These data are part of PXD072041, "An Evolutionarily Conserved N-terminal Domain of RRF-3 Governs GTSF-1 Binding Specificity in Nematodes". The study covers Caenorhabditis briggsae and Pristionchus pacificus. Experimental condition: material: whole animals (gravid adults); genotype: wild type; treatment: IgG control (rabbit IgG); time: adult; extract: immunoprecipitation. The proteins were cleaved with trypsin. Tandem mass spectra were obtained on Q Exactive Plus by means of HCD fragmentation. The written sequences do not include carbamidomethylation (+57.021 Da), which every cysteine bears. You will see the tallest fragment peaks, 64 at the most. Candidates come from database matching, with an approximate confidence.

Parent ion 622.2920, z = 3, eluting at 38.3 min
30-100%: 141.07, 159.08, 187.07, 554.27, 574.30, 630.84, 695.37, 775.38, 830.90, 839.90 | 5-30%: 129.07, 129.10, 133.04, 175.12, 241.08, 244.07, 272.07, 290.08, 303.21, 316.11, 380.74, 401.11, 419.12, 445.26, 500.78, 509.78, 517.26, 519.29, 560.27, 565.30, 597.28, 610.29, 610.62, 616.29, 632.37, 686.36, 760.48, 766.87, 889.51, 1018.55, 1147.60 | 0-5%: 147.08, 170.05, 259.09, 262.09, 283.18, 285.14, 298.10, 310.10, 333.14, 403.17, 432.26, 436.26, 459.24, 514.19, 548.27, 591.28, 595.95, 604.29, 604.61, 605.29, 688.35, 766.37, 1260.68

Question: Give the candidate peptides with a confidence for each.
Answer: GEECEIEEEKLSEKR
How sure: near certain, 99%
Also possible: none

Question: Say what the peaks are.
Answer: 175.12 = y1+ | 303.21 = y2+ | 432.26 = y3+ | 519.29 = y4+ | 632.37 = y5+ | 380.74 = y6++ | 889.51 = y7+ | 445.26 = y7++ | 1018.55 = y8+ | 509.78 = y8++ | 1147.60 = y9+ | 574.30 = y9++ | 1260.68 = y10+ | 630.84 = y10++ | 695.37 = y11++ | 775.38 = y12++ | 517.26 = y12+++ | 839.90 = y13++ | 560.27 = y13+++ | 187.07 = b2+ | 316.11 = b3+ | 436.26 = y7-H2O++ | 500.78 = y8-H2O++ | 565.30 = y9-H2O++ | 686.36 = y11-H2O++ | 766.37 = y12-H2O++ | 766.87 = y12-NH3++ | 830.90 = y13-H2O++ | 298.10 = b3-H2O+ | 159.08 = a2+ | 616.29 = prec-H2O+++ | 241.08 = EE-H2O internal | 259.09 = EE internal | 262.09 = EC-CO internal | 272.07 = EC-H2O internal | 290.08 = EC internal | 401.11 = EEC-H2O internal | 403.17 = CEI internal | 419.12 = EEC internal | 133.04 = imm(C(cam))